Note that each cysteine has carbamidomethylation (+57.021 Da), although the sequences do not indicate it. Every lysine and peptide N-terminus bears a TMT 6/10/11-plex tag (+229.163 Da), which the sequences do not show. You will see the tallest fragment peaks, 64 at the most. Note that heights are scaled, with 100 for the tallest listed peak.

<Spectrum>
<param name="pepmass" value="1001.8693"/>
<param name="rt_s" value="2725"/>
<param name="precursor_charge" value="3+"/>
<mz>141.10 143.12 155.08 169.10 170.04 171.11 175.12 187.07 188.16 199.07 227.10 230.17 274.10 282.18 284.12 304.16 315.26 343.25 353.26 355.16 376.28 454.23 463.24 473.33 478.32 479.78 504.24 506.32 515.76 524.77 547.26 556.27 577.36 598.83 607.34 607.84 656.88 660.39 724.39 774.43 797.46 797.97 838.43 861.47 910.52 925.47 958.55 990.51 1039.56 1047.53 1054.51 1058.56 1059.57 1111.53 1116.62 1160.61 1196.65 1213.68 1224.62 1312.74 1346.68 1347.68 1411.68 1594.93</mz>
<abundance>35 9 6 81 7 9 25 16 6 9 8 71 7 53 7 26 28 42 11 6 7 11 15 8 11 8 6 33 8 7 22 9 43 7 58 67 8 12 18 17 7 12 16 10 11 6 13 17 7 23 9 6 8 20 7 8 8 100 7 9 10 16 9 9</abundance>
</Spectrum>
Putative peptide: IYAM(ox)NSEGLGEPALVPGTPKAEER, 99%
Mods: oxidation on M4
Theoretical neutral mass: 3002.5789 Da
Matched intensity: 85%
Backbone bonds with an ion: 17 of 23
Protein match: Titin (Ttn, A2ASS6)
Taxon: Mus musculus
Precursor neutral mass: 3002.586 Da
Explained peaks: 1213.68: y9, 169.10: int(PA), 230.17: whole tag, 607.84: y9++ isotope, 607.34: y9++, 282.18: int(PAL), 577.36: b3, 343.25: b1, 141.10: int(PA-CO), 506.32: b2, 315.26: a1, 304.16: y2, 175.12: y1, 1047.53: b8-CH4SO, 1111.53: b8, 724.39: b4, 774.43: b5-CH4SO, 990.51: b7-CH4SO, 838.43: b5, 187.07: int(EG), 1347.68: b11-CH4SO isotope, 958.55: y6, 660.39: b4-CH4SO, 797.97: y13++ isotope, 478.32: a2, 861.47: b6-CH4SO, 1346.68: b11-CH4SO, 171.11: int(GL), 1312.74: y10, 143.12: int(GL-CO), 1054.51: b7, 1196.65: y9-NH3, 1160.61: b9-CH4SO, 479.78: y6++, 656.88: y10++, 227.10: int(EP), 284.12: int(GEP), 797.46: y13++, 274.10: int(SEG), 1116.62: y8, 1224.62: b9, 355.16: int(GEPA), 925.47: b6, 155.08: int(PG), 504.24: y4

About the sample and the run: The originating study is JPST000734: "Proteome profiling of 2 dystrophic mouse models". Sample from Mus musculus. Proteome profiling of tibialis anterior muscle from wild-type C57BL/6 mice and two dystrophin-deficient Duchenne muscular dystrophy models (mdx and mdx52) at three ages, with three mice per group. Each age was analysed as one TMT10 set containing all three genotypes, then fractionated by peptide isoelectric focusing. Recorded for this sample: strain: C57BL/6 background; material: tibialis anterior muscle; health: mixed: healthy and Duchenne muscular dystrophy models; time: 16 weeks of age; multiplexed genotypes: wild type, mdx, mdx52 (3 mice each); fraction: IEF fraction 52. Protease for the digest: trypsin. The fragmentation method was HCD, and the measurements were made on Q Exactive.